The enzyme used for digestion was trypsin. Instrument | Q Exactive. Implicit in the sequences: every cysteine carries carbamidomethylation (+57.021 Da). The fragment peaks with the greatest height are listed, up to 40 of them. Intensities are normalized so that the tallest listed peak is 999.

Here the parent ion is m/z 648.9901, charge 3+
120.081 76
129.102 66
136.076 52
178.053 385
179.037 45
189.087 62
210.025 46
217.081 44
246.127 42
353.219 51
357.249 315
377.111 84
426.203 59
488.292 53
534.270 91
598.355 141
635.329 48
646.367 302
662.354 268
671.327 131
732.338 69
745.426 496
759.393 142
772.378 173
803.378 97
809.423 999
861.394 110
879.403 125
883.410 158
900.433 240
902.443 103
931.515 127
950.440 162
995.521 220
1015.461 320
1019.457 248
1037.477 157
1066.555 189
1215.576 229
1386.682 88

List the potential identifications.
{"SECINKFASVFGTM(+15.99)PLK": 0.99}

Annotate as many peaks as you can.
809.423 -> y7, 745.426 -> y7-CH4SO, 357.249 -> y3, 662.354 -> y6, 1019.457 -> b9-H2O, 995.521 -> y9, 1066.555 -> y10, 950.440 -> b8, 1037.477 -> b9, 598.355 -> y6-CH4SO, 879.403 -> b7, 861.394 -> b7-H2O, 377.111 -> b3, 120.081 -> immonium F, 732.338 -> b6, 129.102 -> y1-H2O, 189.087 -> a2, 217.081 -> b2

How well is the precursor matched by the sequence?
The expected m/z is 648.9901, making the error 0.0 ppm.

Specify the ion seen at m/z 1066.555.
m/z 1066.555 is y10: the last 10 residues (ASVFGTMPLK), charge 1+.

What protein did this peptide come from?
Exostosin-2 (EXT2, Q93063), residues 674 to 690.

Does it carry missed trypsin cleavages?
After K6; 1 in total.